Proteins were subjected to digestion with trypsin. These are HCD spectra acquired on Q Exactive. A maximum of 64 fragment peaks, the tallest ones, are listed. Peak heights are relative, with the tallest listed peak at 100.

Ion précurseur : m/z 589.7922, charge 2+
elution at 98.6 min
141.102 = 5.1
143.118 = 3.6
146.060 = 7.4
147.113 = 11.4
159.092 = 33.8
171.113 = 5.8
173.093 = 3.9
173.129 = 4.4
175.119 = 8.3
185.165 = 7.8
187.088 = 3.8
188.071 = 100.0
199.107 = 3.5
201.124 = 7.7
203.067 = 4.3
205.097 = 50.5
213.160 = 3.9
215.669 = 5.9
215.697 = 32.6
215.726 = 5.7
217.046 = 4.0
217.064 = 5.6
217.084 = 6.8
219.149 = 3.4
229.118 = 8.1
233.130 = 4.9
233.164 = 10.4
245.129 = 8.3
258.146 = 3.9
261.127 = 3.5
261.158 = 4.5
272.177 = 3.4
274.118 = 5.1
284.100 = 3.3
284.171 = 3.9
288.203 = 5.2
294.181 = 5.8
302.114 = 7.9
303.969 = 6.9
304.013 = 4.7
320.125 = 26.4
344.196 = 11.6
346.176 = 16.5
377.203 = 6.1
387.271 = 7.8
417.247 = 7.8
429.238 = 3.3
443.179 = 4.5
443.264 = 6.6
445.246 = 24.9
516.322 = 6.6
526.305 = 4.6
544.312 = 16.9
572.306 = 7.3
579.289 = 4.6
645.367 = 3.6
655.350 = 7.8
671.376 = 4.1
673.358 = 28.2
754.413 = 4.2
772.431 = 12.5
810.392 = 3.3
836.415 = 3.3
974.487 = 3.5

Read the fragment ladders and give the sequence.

The neutral mass is 1177.570 Da for the 2+ precursor at m/z 589.7922.

With a proton (1.007) as the starting point, the b ladder from the N-terminus reads:
b2 199.107: +198.100 = possibly P + T
b3 346.176: +147.069 = F
b4 445.246: +99.070 = V
b5 544.312: +99.066 = V
b6 673.358: +129.046 = E
b7 772.431: +99.073 = V
b9 974.487: +202.056 = possibly D + S
Remainder from the last b ion to MH+ minus water: 186.08 = W

So far the sequence reads [198.100 Da]FVVEV[202.056 Da]W, with masses in place of the unread parts.

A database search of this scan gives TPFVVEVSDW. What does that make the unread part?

198.100: TP, 198.100 by calculation
202.056: SD, 202.059 by calculation
The peptide's calculated mass is 1177.566 Da.

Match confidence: 99%
What each peak is:
imm(W) 159.09
a2 171.11
y1-H2O 187.09
b2 199.11
y1 205.10
y2-H2O 302.11
y2 320.13
internal PFV 344.20
b3 346.18
a4 417.25
internal PFVV 443.26
b4 445.25
a5 516.32
b5-H2O 526.31
b5 544.31
internal PFVVE 572.31
b6-H2O 655.35
internal PFVVEV 671.38
b6 673.36
b7-H2O 754.41
b7 772.43
b9 974.49